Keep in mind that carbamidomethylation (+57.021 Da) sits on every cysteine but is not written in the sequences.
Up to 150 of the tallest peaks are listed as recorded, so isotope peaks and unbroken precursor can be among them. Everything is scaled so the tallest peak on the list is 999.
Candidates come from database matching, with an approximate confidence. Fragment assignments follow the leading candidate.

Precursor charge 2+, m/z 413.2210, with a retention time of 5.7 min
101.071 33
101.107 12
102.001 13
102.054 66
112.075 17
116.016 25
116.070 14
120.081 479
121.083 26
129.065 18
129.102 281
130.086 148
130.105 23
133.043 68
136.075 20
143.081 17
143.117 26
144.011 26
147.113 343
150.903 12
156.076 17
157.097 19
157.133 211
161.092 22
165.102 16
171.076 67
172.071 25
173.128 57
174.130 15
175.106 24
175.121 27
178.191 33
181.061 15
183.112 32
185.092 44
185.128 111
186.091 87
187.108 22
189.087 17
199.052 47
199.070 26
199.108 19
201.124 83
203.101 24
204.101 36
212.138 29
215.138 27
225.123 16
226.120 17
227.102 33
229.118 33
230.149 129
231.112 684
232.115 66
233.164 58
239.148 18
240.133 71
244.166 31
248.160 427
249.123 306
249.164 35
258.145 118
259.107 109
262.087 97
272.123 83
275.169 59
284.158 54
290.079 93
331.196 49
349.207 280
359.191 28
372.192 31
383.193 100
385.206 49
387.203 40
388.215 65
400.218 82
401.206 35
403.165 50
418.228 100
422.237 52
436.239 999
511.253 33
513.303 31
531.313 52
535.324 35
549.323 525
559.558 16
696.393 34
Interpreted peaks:
101.107	imm K
102.054	a1
120.081	imm F
121.083	imm F isotope
129.102	y1-H2O
130.086	y1-NH3
130.105	y1-H2O isotope
147.113	y1
161.092	internal-ST-CO
171.076	internal-ST-H2O
173.128	internal-LS-CO
174.130	internal-LS-CO isotope
175.106	internal-TT-CO
183.112	internal-LS-H2O
185.092	internal-TT-H2O
189.087	internal-ST
201.124	internal-LS
203.101	internal-TT
230.149	y2-H2O
248.160	y2
249.123	a2
249.164	y2 isotope
259.107	b2-H2O
331.196	y3-H2O
349.207	y3
372.192	b3-H2O
418.228	y4-H2O
436.239	y4
531.313	y5-H2O
549.323	y5
696.393	y6
Top hit: EFLSTTK
Est. probability: 99%
Next best: none close
Modified residues: none
Monoisotopic mass: 824.4280 Da
Precursor mass error: -0.6 ppm
Matched intensity: 60%
Bond coverage: 6 of 6
Observed mass: 824.427 Da
Residues whose order the peaks leave open: none

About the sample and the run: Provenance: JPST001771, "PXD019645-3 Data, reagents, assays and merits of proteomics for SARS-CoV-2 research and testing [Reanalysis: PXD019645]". The study provides deep proteomes of cell line models used in SARS-CoV-2 research (Calu-3, Caco-2, ACE2-transfected A549, Vero E6) and follows proteome changes upon SARS-CoV-2 infection of Vero E6 cells. It also builds spectral libraries for DIA and PRM assays of viral proteins. Conditions of this sample: material: cells. Proteolysis was carried out with trypsin. The instrument in this experiment was Orbitrap Fusion Lumos.